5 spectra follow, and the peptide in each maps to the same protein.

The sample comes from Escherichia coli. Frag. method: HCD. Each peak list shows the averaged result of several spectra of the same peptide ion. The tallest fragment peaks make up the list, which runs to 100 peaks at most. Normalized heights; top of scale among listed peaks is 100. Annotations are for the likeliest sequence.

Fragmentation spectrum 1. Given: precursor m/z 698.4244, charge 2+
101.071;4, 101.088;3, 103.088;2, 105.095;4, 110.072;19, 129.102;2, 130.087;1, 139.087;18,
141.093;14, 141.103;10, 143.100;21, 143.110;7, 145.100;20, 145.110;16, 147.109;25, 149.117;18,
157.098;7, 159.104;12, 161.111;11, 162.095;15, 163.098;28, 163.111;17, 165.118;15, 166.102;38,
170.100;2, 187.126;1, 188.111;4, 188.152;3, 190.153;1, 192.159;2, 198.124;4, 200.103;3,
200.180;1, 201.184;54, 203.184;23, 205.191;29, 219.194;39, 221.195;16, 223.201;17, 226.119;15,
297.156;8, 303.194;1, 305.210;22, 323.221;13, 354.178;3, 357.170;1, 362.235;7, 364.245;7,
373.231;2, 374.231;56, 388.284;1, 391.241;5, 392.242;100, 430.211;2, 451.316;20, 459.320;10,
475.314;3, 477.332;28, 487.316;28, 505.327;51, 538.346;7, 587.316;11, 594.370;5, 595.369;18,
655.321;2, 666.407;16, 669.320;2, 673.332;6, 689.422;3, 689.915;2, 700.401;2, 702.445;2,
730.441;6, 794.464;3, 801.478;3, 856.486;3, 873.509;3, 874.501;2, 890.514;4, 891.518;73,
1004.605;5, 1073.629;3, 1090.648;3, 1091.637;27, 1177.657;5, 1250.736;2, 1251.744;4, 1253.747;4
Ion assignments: 451.316: y1 | 538.346: y2 | 595.369: y3 | 666.407: y4 | 794.464: y5 | 891.518: y6 | 1004.605: y7 | 392.242: b1 | 505.327: b2 | 730.441: b4 | 801.478: b5 | 873.509: y6-18 | 874.501: y6-17 | 487.316: b2-18 | 364.245: a1 | 477.332: a2 | 702.445: a4 | 689.422: p-18^2 | 689.915: p-17^2 | 297.156: internal-PQA | 354.178: internal-PQAG | 101.071: Imm-Q | 305.210: whole tag
Putative IDs:
- [iTRAQ8plex]-SIPQAGSK[iTRAQ8plex], almost certain, 99%

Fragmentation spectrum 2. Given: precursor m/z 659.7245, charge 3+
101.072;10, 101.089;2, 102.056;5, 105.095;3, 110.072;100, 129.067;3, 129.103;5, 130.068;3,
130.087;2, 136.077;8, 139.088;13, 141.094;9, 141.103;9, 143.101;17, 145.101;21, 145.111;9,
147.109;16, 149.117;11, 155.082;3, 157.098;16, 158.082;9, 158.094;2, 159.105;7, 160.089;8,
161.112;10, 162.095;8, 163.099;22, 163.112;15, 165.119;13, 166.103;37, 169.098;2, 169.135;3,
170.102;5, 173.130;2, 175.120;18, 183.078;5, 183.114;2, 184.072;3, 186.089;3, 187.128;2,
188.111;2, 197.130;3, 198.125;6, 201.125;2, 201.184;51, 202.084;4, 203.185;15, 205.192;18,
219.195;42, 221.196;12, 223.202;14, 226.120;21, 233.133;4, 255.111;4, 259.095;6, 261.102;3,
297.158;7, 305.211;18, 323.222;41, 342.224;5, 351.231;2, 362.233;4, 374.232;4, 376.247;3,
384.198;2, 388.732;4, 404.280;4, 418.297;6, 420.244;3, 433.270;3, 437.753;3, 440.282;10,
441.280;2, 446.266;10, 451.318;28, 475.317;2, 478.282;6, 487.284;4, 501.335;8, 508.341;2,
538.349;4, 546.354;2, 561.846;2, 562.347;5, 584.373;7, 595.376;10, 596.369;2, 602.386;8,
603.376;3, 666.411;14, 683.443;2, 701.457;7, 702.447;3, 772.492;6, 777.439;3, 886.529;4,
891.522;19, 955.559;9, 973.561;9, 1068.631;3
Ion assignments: 451.318: y1 | 538.349: y2 | 595.376: y3 | 666.411: y4 | 891.522: y6 | 446.266: y6^2 | 501.335: b2 | 602.386: b3 | 701.457: b4 | 772.492: b5 | 886.529: b6 | 973.561: b7 | 777.439: y5-17 | 388.732: y5-18^2 | 437.753: y6-17^2 | 584.373: b3-18 | 683.443: b4-18 | 955.559: b7-18 | 1068.631: b8-18 | 101.072: Imm-Q | 305.211: whole tag | 596.369: y3+i
Putative IDs:
- [iTRAQ8plex]-PVTVANSIPQAGSK[iTRAQ8plex], almost certain, 99%

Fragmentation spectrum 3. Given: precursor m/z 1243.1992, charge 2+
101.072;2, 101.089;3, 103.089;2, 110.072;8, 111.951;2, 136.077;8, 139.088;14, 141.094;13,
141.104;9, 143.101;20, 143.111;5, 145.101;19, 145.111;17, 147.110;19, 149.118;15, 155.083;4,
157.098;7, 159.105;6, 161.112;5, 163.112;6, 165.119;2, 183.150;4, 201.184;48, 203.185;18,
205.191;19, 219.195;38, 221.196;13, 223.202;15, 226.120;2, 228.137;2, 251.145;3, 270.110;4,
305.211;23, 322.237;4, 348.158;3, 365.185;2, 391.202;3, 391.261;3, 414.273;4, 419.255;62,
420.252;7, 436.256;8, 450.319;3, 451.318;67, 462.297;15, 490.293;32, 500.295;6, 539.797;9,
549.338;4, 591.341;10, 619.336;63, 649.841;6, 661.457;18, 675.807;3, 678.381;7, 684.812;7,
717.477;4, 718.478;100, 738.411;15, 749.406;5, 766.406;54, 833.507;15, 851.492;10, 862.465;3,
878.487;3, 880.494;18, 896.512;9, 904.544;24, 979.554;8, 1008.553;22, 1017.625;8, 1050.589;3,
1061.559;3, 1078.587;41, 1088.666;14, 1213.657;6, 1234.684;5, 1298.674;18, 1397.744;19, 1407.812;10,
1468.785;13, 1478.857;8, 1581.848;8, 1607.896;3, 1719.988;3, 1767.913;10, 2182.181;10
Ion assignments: 451.318: y1 | 661.457: y3 | 718.478: y4 | 833.507: y5 | 904.544: y6 | 1017.625: y7 | 1088.666: y8 | 1407.812: y11 | 1478.857: y12 | 1719.988: y14 | 419.255: b1 | 490.293: b2 | 619.336: b3 | 766.406: b4 | 1078.587: b7 | 1298.674: b9 | 1397.744: b10 | 1468.785: b11 | 1581.848: b12 | 1767.913: b14 | 851.492: y14-18^2 | 862.465: b5-17 | 1061.559: b7-17 | 391.261: a1 | 462.297: a2 | 591.341: a3 | 738.411: a4 | 1050.589: a7 | 1234.684: p-17^2 | 155.083: internal-GP | 157.098: internal-GV | 228.137: internal-GVA | 270.110: internal-DGP | 348.158: internal-AEF | 391.202: internal-AYGV | 101.072: Imm-Q | 136.077: Imm-Y | 305.211: whole tag | 420.252: b1+i
Putative IDs:
- [iTRAQ8plex]-NAEFLQAYGVAIADGPLK[iTRAQ8plex], almost certain, 99%

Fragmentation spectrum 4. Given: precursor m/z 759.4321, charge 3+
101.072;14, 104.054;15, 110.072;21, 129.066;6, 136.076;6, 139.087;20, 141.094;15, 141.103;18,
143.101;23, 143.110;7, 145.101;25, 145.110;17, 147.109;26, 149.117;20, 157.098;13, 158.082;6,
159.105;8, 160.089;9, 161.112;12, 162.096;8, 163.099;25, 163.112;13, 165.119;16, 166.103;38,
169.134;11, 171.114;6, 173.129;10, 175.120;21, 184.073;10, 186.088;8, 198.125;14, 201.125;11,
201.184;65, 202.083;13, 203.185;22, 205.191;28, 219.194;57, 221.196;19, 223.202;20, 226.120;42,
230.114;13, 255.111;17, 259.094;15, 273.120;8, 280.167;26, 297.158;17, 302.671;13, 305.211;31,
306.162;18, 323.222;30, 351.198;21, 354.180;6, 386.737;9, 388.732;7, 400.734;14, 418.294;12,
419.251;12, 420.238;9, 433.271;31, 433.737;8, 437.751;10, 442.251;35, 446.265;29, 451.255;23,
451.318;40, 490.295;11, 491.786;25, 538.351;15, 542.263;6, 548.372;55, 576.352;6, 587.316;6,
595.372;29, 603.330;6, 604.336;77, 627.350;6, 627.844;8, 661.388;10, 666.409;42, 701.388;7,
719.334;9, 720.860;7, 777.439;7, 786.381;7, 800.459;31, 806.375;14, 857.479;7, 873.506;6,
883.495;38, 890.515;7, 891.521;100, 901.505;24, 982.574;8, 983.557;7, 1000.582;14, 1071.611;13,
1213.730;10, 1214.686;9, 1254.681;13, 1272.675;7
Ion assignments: 451.318: y1 | 538.351: y2 | 595.372: y3 | 666.409: y4 | 891.521: y6 | 446.265: y6^2 | 433.271: b1 | 490.295: b2 | 604.336: b3 | 701.388: b4 | 800.459: b5 | 901.505: b6 | 1000.582: b7 | 1071.611: b8 | 1272.675: b10 | 777.439: y5-17 | 388.732: y5-18^2 | 873.506: y6-18 | 437.751: y6-17^2 | 883.495: b6-18 | 1254.681: b10-18 | 255.111: internal-ANS-18 | 273.120: internal-ANS | 297.158: internal-PQA | 354.180: internal-PQAG | 101.072: Imm-Q | 305.211: whole tag
Putative IDs:
- [iTRAQ8plex]-QGNPVTVANSIPQAGSK[iTRAQ8plex], almost certain, 99%

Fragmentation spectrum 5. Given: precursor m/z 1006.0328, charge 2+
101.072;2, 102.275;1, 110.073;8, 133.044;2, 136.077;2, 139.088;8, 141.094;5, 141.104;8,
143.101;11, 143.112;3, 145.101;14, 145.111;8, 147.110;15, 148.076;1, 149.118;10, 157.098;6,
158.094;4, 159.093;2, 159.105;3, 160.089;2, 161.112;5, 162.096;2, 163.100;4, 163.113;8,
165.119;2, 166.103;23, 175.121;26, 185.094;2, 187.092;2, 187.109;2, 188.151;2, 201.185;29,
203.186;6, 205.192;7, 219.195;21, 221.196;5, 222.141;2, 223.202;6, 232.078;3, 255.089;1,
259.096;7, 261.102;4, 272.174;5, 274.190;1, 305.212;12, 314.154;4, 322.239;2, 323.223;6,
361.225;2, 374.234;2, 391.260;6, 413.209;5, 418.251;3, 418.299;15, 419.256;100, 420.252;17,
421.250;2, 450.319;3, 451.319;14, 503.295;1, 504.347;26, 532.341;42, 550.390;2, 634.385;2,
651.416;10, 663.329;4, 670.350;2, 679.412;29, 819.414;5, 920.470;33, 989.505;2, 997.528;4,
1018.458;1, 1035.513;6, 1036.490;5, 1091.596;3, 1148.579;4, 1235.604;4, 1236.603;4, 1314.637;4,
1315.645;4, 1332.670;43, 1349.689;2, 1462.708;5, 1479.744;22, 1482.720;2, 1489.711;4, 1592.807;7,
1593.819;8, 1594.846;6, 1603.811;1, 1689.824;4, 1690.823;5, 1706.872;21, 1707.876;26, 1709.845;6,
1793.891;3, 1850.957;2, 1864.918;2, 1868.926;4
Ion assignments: 175.121: y1 | 274.190: y2 | 361.225: y3 | 503.295: y5 | 663.329: y6 | 819.414: y8 | 920.470: y9 | 1035.513: y10 | 1148.579: y11 | 1235.604: y12 | 1332.670: y13 | 1479.744: y14 | 1592.807: y15 | 419.256: b1 | 532.341: b2 | 679.412: b3 | 1091.596: b7 | 158.094: y1-17 | 1018.458: y10-17 | 1314.637: y13-18 | 1315.645: y13-17 | 1462.708: y14-17 | 391.260: a1 | 504.347: a2 | 651.416: a3 | 997.528: p-17^2 | 157.098: internal-GV | 185.094: internal-PS | 187.109: internal-SV | 232.078: internal-C[Carbamidomethyl]A | 413.209: internal-PSID | 133.044: Imm-C(cam) | 305.212: whole tag | 420.252: b1+i | 421.250: b1+2i | 1236.603: y12+i | 1593.819: y15+i | 1594.846: y15+2i
Putative IDs:
- [iTRAQ8plex]-NIFPSIDTGVC[Carbamidomethyl]AASVR, almost certain, 99%

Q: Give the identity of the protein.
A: Thiol peroxidase (tpx, P0A862).

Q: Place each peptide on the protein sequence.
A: QGNPVTVANSIPQAGSK (8-24), PVTVANSIPQAGSK (11-24), SIPQAGSK (17-24), NIFPSIDTGVCAASVR (51-66), NAEFLQAYGVAIADGPLK (111-128).

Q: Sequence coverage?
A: Residues covered: 51; residues in the protein: 168; coverage: 30%.